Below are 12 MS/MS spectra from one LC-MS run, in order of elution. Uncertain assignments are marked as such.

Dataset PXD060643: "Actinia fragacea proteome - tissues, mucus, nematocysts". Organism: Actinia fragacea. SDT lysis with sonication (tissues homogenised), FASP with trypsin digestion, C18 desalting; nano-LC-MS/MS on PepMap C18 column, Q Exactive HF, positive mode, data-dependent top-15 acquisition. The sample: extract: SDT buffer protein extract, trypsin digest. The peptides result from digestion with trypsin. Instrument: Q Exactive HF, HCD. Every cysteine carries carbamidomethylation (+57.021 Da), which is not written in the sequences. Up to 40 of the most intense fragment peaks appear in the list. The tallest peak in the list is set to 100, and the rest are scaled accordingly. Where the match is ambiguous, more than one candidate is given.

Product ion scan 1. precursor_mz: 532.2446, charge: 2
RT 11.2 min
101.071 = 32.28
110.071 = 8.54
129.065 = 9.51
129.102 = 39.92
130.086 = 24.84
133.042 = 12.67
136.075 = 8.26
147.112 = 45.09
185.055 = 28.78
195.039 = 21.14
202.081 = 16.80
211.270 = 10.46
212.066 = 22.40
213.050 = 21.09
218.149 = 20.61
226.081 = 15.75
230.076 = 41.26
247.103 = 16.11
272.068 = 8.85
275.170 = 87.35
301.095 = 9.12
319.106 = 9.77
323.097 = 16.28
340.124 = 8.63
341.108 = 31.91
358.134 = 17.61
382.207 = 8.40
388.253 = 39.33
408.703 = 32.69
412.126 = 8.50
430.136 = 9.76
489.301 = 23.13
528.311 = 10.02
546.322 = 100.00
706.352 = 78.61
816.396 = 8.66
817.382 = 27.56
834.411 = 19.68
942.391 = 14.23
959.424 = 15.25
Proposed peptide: DNQCGTLGAK
Probability correct: 99%
Peak annotations: 101.071 immonium Q, 129.065 internal GA, 129.102 y1-H2O+, 130.086 y1-NH3+, 133.042 immonium C(cam), 147.112 y1+, 202.081 a2+, 212.066 b2-H2O+, 213.050 b2-NH3+, 218.149 y2+, 230.076 b2+, 275.170 y3+, 301.095 internal CGT-H2O, 319.106 internal CGT, 340.124 b3-H2O+, 341.108 b3-NH3+, 358.134 b3+, 388.253 y4+, 408.703 y8-H2O++, 489.301 y5+, 528.311 y6-H2O+, 546.322 y6+, 706.352 y7+, 816.396 y8-H2O+, 817.382 y8-NH3+, 834.411 y8+

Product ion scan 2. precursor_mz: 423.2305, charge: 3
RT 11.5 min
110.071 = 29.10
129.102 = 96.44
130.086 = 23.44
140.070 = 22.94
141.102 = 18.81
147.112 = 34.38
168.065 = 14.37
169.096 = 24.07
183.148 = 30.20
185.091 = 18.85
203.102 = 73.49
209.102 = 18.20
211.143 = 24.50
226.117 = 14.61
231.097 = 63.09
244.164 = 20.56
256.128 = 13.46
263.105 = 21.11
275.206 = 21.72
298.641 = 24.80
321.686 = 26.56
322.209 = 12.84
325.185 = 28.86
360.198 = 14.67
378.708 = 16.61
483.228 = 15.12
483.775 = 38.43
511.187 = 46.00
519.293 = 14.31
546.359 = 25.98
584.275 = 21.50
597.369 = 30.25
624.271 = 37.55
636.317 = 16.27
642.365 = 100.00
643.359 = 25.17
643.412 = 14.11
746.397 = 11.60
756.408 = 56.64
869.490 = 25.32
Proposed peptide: SGNHDLPSAIKK at M+1
Probability correct: 90%
Peak annotations: 110.071 immonium H, 129.102 y1-H2O+, 130.086 y1-NH3+, 147.112 y1+, 256.128 internal PSA, 275.206 y2+, 322.209 y6++, 511.187 b5+, 546.359 y5+, 624.271 b6+, 643.412 y6+

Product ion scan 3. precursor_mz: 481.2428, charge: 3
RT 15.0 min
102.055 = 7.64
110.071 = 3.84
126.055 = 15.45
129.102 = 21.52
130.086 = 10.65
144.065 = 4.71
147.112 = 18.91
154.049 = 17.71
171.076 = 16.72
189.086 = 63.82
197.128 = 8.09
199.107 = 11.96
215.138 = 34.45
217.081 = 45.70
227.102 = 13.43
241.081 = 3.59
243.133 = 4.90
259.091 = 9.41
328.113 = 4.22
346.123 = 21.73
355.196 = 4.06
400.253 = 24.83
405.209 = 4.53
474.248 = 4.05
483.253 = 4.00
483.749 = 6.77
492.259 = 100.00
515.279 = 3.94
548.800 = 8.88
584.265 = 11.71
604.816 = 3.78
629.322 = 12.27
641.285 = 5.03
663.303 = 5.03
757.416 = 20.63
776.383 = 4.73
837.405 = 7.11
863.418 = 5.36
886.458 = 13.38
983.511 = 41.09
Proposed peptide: no reliable match

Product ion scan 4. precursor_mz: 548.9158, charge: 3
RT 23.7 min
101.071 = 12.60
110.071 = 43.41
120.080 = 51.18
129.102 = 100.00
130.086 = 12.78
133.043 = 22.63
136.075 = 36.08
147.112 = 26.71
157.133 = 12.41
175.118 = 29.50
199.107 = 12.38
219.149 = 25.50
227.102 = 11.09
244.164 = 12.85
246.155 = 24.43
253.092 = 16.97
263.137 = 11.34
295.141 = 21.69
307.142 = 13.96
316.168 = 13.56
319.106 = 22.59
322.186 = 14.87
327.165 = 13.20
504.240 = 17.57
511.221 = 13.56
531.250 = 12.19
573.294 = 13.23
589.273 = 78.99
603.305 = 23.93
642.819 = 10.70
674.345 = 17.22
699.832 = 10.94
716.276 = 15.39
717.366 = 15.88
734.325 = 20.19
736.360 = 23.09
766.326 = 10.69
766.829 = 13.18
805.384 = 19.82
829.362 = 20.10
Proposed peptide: LPETDHM[Oxidation]MAVEEAR
Probability correct: 85%
Competing matches: LP[Oxidation]ETDHMMAVEEAR (10%)
Peak annotations (top candidate): 110.071 immonium H, 175.118 y1+, 246.155 y2+, 504.240 y4+, 511.221 y13+++, 603.305 y5+, 674.345 y6+, 734.325 y13-CH4SO++, 766.326 y13++, 766.829 y13++ 13C, 805.384 y7+

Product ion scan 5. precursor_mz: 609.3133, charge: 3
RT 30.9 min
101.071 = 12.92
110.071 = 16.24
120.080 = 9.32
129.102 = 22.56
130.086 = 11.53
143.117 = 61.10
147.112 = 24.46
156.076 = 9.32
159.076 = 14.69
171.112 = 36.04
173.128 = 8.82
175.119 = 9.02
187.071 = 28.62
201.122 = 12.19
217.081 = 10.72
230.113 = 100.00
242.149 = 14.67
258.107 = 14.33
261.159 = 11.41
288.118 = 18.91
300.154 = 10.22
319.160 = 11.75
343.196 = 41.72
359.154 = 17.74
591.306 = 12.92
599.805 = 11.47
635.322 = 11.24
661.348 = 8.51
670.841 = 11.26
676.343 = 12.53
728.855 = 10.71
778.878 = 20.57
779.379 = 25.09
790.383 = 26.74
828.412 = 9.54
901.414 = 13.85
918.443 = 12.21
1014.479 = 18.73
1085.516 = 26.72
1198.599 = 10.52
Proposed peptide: GLVTDAAIASEHKVDGDK
Probability correct: 99%
Peak annotations: 110.071 immonium H, 129.102 y1-H2O+, 130.086 y1-NH3+, 143.117 a2+, 147.112 y1+, 171.112 b2+, 258.107 internal DAA, 288.118 internal TDA, 319.160 y3+, 343.196 internal KVD, 359.154 internal TDAA, 599.805 y11++, 635.322 y12++, 661.348 y6+, 670.841 y13++, 778.878 y15++, 779.379 y15++ 13C, 828.412 y16++, 1014.479 y9+, 1085.516 y10+, 1198.599 y11+

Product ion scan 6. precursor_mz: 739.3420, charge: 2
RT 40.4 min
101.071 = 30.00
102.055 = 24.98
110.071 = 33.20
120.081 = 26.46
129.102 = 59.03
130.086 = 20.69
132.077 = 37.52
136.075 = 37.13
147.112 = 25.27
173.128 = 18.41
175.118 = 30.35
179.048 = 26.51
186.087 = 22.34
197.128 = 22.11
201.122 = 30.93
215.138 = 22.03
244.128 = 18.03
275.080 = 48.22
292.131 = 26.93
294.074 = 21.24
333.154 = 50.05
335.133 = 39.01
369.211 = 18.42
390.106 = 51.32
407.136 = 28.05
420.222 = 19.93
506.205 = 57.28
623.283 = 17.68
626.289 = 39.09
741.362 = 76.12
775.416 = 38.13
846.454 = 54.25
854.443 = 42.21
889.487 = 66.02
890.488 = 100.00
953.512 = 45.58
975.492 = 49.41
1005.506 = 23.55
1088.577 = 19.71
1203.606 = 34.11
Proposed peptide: NCDLEAGSEILEK
Probability correct: 99%
Peak annotations: 102.055 immonium E, 129.102 y1-H2O+, 130.086 y1-NH3+, 147.112 y1+, 275.080 b2+, 390.106 b3+, 775.416 y7+, 846.454 y8+, 975.492 y9+, 1088.577 y10+, 1203.606 y11+

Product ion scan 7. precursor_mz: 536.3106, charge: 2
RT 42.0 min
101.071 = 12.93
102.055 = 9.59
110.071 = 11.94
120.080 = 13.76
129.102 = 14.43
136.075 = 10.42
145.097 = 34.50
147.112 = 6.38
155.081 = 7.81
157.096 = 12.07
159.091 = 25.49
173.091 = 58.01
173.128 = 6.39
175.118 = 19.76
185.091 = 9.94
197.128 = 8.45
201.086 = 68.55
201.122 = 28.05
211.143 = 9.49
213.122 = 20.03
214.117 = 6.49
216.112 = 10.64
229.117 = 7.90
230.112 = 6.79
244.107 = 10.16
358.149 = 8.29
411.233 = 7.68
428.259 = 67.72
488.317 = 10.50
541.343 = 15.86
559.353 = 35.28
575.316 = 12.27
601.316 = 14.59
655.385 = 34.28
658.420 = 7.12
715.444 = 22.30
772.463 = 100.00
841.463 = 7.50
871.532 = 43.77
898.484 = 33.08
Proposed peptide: AEVGGVASLIR
Probability correct: 99%
Peak annotations: 102.055 immonium E, 129.102 internal VG-CO, 157.096 internal VG, 173.091 a2+, 173.128 internal SL-CO, 175.118 y1+, 201.086 b2+, 201.122 internal SL, 214.117 internal VGG, 229.117 internal EV, 488.317 y4+, 541.343 y5-H2O+, 559.353 y5+, 658.420 y6+, 715.444 y7+, 772.463 y8+, 871.532 y9+

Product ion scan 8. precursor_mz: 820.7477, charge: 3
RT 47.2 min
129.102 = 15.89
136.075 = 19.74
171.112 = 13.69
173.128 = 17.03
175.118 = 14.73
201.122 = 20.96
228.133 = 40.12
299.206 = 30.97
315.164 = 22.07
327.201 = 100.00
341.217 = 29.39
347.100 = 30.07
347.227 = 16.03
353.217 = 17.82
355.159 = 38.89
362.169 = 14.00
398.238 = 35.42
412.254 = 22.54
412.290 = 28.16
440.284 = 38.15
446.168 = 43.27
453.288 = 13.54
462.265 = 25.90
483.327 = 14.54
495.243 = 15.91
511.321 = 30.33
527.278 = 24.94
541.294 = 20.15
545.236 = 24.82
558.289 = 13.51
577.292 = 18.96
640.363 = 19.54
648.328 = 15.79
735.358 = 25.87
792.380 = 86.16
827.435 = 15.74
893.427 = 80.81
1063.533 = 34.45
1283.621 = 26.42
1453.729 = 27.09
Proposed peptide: VTNVIYHPTEEIGITGSADSSIR at M+1
Probability correct: 99%
Peak annotations: 136.075 immonium Y, 171.112 internal IG, 173.128 a2+, 175.118 y1+, 201.122 b2+, 315.164 b3+, 327.201 internal NVI, 462.265 y4+, 495.243 y10-NH3++, 577.292 y5+, 648.328 y6+, 735.358 y7+, 792.380 y8+, 827.435 b7+, 893.427 y9+, 1063.533 y11+, 1283.621 b11+, 1453.729 b13+

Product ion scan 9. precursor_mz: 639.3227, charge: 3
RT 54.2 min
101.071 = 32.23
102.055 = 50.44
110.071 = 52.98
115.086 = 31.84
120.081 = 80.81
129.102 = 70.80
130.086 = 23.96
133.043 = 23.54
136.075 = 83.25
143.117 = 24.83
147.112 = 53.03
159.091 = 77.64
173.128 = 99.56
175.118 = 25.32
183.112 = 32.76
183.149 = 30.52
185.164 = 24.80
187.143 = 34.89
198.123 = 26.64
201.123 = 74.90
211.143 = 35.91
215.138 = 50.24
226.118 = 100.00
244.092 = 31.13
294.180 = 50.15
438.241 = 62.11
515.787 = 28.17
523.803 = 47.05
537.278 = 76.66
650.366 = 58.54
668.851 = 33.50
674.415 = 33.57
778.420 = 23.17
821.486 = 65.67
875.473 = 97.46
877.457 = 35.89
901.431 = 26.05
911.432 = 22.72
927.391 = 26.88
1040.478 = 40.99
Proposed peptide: ISLNHTMNEPQIGWFK at M+1
Probability correct: 99%
Peak annotations: 101.071 immonium Q, 102.055 immonium E, 110.071 immonium H, 120.081 immonium F, 129.102 y1-H2O+, 130.086 y1-NH3+, 147.112 y1+, 159.091 immonium W, 173.128 a2+, 183.112 b2-H2O+, 198.123 internal PQ-CO, 201.123 b2+, 226.118 internal PQ, 244.092 internal NE, 294.180 y2+, 438.241 y7++, 537.278 y4+, 650.366 y5+, 778.420 y6+, 875.473 y7+, 901.431 y15++, 911.432 b8+, 1040.478 b9+

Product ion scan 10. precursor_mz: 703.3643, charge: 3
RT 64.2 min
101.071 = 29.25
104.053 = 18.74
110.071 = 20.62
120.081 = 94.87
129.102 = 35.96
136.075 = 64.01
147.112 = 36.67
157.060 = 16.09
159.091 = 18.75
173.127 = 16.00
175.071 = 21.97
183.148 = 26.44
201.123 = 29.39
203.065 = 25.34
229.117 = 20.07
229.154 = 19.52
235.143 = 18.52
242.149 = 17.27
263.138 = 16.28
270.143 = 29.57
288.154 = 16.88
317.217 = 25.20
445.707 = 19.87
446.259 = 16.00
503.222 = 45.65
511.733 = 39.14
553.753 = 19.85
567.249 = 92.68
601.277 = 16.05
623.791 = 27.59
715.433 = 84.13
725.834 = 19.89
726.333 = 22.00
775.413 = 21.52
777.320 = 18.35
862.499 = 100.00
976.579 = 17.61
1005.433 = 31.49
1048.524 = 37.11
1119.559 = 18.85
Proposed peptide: SDGGVHSHIDQLFGLVEAVK
Probability correct: 99%
Peak annotations: 101.071 immonium Q, 110.071 immonium H, 120.081 immonium F, 129.102 y1-H2O+, 147.112 y1+, 175.071 a2+, 201.123 internal ID-CO, 203.065 b2+, 229.117 internal ID, 229.154 y2-NH3+, 242.149 internal QL, 317.217 y3+, 445.707 b9++, 446.259 y4+, 503.222 b10++, 567.249 b11++, 623.791 b12++, 715.433 y7+, 725.834 b14++, 726.333 b14++ 13C, 777.320 b8+, 862.499 y8+, 1005.433 b10+

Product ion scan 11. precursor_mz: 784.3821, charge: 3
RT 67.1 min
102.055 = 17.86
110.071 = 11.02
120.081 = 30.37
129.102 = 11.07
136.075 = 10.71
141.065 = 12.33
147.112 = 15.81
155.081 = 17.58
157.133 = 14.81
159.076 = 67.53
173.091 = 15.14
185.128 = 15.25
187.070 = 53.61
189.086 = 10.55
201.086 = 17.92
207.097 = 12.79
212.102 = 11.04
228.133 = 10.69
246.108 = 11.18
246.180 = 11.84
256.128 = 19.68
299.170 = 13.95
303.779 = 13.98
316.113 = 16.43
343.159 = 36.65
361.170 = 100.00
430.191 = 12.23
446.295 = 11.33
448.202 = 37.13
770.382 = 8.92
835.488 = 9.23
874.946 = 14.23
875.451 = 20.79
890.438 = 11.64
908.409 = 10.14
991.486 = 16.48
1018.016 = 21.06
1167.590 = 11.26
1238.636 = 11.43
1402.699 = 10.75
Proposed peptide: DAEGQTPLHYAATCEFLSIVK at M+1
Probability correct: 90%
Peak annotations: 102.055 immonium E, 110.071 immonium H, 120.081 immonium F, 129.102 y1-H2O+, 136.075 immonium Y, 147.112 y1+, 159.076 a2+, 187.070 b2+, 246.180 y2+, 316.113 b3+, 446.295 y4+, 835.488 y7+, 874.946 y15++, 875.451 y15++ 13C, 1018.016 y18++, 1238.636 y11+

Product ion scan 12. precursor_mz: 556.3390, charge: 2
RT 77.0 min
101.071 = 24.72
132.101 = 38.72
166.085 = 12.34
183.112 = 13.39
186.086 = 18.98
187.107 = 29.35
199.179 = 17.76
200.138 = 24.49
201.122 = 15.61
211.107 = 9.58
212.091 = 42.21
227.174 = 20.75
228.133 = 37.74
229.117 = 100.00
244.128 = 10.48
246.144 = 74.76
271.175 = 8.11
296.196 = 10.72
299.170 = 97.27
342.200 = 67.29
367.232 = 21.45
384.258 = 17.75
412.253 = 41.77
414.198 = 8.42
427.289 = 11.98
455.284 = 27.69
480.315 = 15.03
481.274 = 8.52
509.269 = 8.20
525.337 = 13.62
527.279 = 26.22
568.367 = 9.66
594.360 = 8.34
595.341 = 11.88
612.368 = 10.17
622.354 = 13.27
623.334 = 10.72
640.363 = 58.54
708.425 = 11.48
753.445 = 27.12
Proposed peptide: IGQILDLINL
Probability correct: 99%
Peak annotations: 101.071 immonium Q, 132.101 y1+, 186.086 internal GQ, 199.179 internal IL-CO, 227.174 internal IL, 228.133 y2-H2O+, 229.117 y2-NH3+, 246.144 y2+, 271.175 a3+, 299.170 b3+, 342.200 y3-NH3+, 384.258 a4+, 412.253 b4+, 455.284 y4-NH3+, 525.337 b5+, 612.368 a6+, 622.354 b6-H2O+, 623.334 b6-NH3+, 640.363 b6+, 753.445 b7+